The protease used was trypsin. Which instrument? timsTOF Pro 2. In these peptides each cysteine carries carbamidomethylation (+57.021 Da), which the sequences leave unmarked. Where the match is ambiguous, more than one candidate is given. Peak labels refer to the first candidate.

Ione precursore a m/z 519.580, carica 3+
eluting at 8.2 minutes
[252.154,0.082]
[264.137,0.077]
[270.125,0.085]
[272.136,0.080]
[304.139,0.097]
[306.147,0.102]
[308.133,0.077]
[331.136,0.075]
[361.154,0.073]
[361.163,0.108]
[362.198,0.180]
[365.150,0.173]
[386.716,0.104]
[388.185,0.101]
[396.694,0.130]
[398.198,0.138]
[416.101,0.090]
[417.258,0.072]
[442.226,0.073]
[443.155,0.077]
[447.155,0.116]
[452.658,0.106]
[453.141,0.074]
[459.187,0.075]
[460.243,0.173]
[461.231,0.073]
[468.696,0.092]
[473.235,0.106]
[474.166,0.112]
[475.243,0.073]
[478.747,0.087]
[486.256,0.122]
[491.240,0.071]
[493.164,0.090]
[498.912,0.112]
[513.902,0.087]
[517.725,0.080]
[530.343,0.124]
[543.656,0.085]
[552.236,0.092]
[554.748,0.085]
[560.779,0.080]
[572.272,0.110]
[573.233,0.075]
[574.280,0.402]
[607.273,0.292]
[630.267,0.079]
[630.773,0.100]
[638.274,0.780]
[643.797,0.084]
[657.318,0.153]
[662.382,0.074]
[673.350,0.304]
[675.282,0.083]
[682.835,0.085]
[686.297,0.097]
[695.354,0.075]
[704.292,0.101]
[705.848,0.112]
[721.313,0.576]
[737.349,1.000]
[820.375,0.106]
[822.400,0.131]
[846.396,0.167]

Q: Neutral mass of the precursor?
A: Take the m/z, subtract 1.00728, multiply what remains by 3, and you get 1555.718 Da.

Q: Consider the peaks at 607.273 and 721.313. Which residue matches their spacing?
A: The separation is 114.040, consistent with asparagine (N) at residue mass 114.043.

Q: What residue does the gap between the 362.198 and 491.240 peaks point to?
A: The step is 129.042; glutamate (E) has residue mass 129.043 and matches it.

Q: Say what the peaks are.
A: 737.349 is y6; 638.274 is y5; 721.313 is b6; 574.280 is y5-CH4SO; 673.350 is y6-CH4SO; 607.273 is b5; 362.198 is y3; 460.243 is b4; 657.318 is b6-CH4SO; 361.163 is b6++; 473.235 is y4-H2O; 820.375 is b7; 704.292 is b6-NH3; 304.139 is b5++; 513.902 is p-NH3+++; 361.154 is internal-M(+15.99)NV; 442.226 is b4-H2O; 491.240 is y4

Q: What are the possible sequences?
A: KTETM(+15.99)NVVM(+15.99)ETNK (high)

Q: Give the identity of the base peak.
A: m/z 737.349 = y6; the last 6 residues (VMETNK), charge 1+.